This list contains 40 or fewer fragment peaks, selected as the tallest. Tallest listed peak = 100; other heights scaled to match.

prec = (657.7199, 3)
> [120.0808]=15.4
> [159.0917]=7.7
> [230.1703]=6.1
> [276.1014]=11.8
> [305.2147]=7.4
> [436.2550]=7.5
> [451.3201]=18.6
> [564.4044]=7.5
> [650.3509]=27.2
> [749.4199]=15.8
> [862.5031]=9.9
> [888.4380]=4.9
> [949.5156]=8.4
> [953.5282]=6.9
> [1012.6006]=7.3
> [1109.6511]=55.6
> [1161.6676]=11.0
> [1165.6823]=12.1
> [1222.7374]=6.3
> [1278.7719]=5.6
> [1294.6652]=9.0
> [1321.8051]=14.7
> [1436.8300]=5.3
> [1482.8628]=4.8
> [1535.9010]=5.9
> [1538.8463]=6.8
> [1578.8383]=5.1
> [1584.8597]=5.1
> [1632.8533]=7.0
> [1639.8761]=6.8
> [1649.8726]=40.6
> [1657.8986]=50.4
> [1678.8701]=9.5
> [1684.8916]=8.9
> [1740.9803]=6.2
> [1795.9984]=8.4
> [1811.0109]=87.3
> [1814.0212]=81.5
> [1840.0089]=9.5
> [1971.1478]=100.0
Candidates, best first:
#1 (+304.21)-MVDVIPPSEILK(+304.21) with a sodium ion in place of a proton (+21.982 Da); the site is not settled | 0.90
Protein's organism: Rattus norvegicus
Peak assignments:
305.21,whole tag
436.26,b1
451.32,y1
564.40,y2
650.35,b3
749.42,b4
862.50,b5
1012.60,y6
1109.65,y7
1222.74,y8
1294.67,b9
1321.81,y9
1436.83,y10
1535.90,y11
1971.15,parent

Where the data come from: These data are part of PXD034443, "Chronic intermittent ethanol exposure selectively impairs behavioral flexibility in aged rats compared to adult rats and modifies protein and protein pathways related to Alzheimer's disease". organism=Rattus norvegicus. Sample details: material: hippocampus; time: aged (70 weeks old at start); tmt mix: ethanol gavage and water gavage rats; fraction: 7. The proteins were cleaved with trypsin. The instrument was Q Exactive HF.